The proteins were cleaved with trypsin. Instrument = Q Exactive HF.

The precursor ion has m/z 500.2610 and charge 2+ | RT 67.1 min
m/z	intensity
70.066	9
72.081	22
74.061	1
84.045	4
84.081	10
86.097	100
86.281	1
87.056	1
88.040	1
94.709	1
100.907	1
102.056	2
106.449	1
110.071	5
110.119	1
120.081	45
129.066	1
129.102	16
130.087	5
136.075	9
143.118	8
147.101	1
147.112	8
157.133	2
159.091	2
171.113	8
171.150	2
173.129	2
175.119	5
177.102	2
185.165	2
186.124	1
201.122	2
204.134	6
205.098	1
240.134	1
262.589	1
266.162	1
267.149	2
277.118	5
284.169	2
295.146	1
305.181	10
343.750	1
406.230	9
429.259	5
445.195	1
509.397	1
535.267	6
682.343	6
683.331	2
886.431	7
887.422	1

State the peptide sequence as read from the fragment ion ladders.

Precursor m/z 500.2610 at 2+ works out to 998.507 Da neutral mass.

Here is the y series, read from the C-terminus and starting from water plus a proton (19.018):
y1 147.112: +128.094 = K
y2 204.134: +57.022 = G
y3 305.181: +101.047 = T
y4 406.230: +101.049 = T
y5 535.267: +129.037 = E
y6 682.343: +147.076 = F
y8 886.431: +204.088 = a gap, perhaps F + G
What is left from the last y ion to MH+: 113.08 = L/I

These steps get as far as L[204.088 Da]FETTGK, leaving the gaps open. Any L could be I.

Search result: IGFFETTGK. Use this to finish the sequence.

204.088: GF, 204.090 by calculation
Its calculated mass is 998.507 Da, and the precursor gives 998.507.

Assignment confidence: 99%
Matched peaks: 147.112 = y1; 204.134 = y2; 305.181 = y3; 406.230 = y4; 535.267 = y5; 682.343 = y6; 886.431 = y8; 171.113 = b2; 129.102 = y1-H2O; 130.087 = y1-NH3; 186.124 = y2-H2O; 143.118 = a2; 177.102 = int GF-CO; 205.098 = int GF; 267.149 = int FF-CO; 277.118 = int FE; 295.146 = int FF; 74.061 = imm T; 84.045 = imm E-H2O; 84.081 = imm K-NH3; 86.097 = imm L/I; 102.056 = imm E; 120.081 = imm F